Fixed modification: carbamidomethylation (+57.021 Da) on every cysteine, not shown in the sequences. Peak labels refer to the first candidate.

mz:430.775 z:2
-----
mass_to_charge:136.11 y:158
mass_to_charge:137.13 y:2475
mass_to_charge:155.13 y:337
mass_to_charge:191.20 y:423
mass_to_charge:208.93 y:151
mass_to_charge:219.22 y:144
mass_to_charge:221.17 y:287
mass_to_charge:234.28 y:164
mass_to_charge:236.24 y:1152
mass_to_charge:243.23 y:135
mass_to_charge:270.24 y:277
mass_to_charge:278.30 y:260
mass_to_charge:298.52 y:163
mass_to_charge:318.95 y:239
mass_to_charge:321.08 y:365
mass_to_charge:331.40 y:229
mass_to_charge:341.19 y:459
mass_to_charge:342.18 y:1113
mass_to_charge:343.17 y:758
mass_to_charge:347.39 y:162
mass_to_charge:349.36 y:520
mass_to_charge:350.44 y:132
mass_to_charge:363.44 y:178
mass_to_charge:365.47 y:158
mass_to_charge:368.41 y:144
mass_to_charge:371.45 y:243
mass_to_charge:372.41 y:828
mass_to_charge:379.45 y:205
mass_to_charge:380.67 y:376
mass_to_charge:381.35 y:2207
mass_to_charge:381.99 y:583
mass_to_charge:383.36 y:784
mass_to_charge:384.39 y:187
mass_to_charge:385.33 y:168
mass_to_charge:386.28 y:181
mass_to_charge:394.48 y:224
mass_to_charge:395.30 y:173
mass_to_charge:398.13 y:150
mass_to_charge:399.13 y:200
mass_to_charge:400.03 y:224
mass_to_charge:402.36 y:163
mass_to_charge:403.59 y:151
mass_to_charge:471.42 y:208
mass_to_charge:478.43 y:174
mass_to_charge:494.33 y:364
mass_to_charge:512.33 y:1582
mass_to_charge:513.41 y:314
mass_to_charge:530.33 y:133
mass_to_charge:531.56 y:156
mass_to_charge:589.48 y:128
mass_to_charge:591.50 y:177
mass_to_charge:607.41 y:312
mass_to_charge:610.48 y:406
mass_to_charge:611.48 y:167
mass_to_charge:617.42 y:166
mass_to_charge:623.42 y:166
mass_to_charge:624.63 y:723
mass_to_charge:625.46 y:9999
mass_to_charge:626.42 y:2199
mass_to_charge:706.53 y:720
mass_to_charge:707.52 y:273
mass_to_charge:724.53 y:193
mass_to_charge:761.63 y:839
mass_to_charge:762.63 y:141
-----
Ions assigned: {"155.13": "y1", "270.24": "y2", "383.36": "y3", "512.33": "y4", "625.46": "y5", "761.63": "y6", "381.35": "y6++", "236.24": "b2", "349.36": "b3", "706.53": "b6", "137.13": "y1-H2O", "494.33": "y4-H2O", "607.41": "y5-H2O", "372.41": "y6-H2O++", "331.40": "b3-H2O", "350.44": "b3 13C", "384.39": "y3 13C", "513.41": "y4 13C", "626.42": "y5 13C", "707.52": "b6 13C", "762.63": "y6 13C"}
Candidate: VK[Label:13C(6)15N(2)]IELDK[Label:13C(6)15N(2)]
Match probability: 0.99
Theoretical neutral mass: 859.5350 Da
Bond coverage: 6 of 6
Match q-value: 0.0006
Source protein: Histone deacetylase complex subunit SAP30 (Sap30, O88574)
Protein positions: 98-104

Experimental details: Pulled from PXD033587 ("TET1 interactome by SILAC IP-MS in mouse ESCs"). The sample was prepared from Mus musculus. The study asks whether TET1 has catalytic activity-independent functions at bivalent genes in mouse embryonic stem cells by mapping its protein interactome. FLAG-tagged TET1 immunoprecipitates were compared with empty-vector immunoprecipitates by SILAC, in two label-swapped biological replicates. The sample: material: embryonic stem cells; silac mix: empty vector IP (light) vs Tet1 FLAG IP (heavy). The digesting enzyme was trypsin. Measured on LTQ Orbitrap Velos (CID). Low-resolution MS/MS; allow 0.5 m/z on fragment masses.